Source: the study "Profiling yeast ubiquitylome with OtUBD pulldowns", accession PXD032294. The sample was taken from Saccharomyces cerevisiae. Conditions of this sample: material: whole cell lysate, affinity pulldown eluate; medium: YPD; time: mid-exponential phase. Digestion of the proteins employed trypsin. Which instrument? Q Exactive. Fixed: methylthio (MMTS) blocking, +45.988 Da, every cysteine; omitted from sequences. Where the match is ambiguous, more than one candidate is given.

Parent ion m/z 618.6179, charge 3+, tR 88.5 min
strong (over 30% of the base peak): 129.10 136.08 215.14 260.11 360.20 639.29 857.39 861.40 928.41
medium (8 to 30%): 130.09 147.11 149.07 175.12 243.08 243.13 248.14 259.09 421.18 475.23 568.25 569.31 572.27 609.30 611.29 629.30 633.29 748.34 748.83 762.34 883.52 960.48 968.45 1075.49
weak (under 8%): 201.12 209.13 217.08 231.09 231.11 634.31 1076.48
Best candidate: MQVPGEHFAPMGPN[+0.9840]GQR
P(correct): 99%
Molecular formula: C79H120N24O24S2
Matched intensity: 47%
Bond coverage: 10 of 16
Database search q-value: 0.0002
Protein: SED5-binding protein 3 (SFB3, P38810)
Protein positions: 248-264
Neutral mass: 1852.832 Da
Fragment matches:
mz,ion
260.11,b2
857.39,y8
360.20,y3
928.41,y9
639.29,internal PGEHFA
1075.49,y10
175.12,y1
243.08,b2-NH3
568.25,internal PGEHF
421.18,internal PGEH
475.23,y4
629.30,y6
748.34,y14²⁺
572.27,y5
1076.48,b10-H2O